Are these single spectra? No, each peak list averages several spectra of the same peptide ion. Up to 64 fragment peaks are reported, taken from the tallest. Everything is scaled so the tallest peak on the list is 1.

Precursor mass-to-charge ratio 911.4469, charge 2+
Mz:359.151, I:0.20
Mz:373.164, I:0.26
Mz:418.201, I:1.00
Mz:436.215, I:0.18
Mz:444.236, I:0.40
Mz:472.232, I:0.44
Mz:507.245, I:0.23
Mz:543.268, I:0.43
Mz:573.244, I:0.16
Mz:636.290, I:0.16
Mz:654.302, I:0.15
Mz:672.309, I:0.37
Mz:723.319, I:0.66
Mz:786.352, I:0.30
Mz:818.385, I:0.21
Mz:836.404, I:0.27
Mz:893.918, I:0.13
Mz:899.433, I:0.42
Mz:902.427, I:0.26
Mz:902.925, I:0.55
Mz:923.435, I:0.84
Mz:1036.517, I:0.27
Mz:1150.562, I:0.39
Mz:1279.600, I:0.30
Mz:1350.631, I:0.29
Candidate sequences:
- VSDGLAENLSLSEAW(ox)SK [0.99]
Mods: oxidation on W15
Elemental formula: C78H124N20O30
Matched intensity: 97%
From protein: Photosystem II CP47 reaction center protein (psbB, P05641)
Order taken from the database: V1-S2, D3-G4, W15-K17
Annotation: [(436.215, "y3"), (507.245, "y4"), (636.290, "y5"), (723.319, "y6"), (836.404, "y7"), (923.435, "y8"), (1036.517, "y9"), (1150.562, "y10"), (1279.600, "y11"), (1350.631, "y12"), (818.385, "y15²⁺"), (359.151, "b4"), (472.232, "b5"), (543.268, "b6"), (672.309, "b7"), (786.352, "b8"), (899.433, "b9"), (418.201, "y3-H2O"), (654.302, "b7-H2O"), (444.236, "a5"), (902.427, "precursor-H2O²⁺"), (902.925, "precursor-NH3²⁺"), (373.164, "SDGL internal")]

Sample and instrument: This one is from Zea mays. Note that fragmentation was by CID.